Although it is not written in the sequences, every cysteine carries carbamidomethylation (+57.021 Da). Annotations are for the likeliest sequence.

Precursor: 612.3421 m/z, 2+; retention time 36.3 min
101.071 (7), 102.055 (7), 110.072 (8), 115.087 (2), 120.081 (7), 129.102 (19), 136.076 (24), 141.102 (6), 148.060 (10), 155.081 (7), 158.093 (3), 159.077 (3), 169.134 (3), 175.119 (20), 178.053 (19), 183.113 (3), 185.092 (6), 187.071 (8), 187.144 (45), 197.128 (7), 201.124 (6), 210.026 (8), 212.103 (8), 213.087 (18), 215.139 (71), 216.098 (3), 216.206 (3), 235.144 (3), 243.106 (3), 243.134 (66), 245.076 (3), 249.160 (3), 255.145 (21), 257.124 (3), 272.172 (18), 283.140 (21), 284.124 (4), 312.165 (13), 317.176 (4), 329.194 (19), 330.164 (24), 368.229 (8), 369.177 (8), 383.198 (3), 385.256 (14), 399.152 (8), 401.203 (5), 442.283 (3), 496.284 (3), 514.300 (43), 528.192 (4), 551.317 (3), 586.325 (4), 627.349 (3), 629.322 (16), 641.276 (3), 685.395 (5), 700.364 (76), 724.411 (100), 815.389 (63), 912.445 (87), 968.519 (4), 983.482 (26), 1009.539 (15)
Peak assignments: {"158.093": "y1-NH3", "175.119": "y1", "187.144": "a2", "197.128": "b2-H2O", "215.139": "b2", "283.140": "int. PNA", "312.165": "y3-NH3", "329.194": "y3", "330.164": "b3", "383.198": "b4-H2O", "401.203": "b4", "442.283": "y4", "496.284": "y5-NH3", "627.349": "y6", "724.411": "y7", "1009.539": "y10"}
Best hit: TIDAVPNAIPGR (almost certain)
PTMs: none; Monoisotopic mass: 1222.6670 Da; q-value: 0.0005; Neutral mass: 1222.670 Da; Stretches of unproven order: T1-I2, N7-A8, P10-G11

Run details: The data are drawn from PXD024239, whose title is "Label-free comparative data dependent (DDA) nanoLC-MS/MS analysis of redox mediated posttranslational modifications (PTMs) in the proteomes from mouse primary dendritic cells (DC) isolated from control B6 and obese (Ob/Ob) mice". organism=Mus musculus. The enzyme used for digestion was trypsin. Note that the instrument was Q Exactive HF.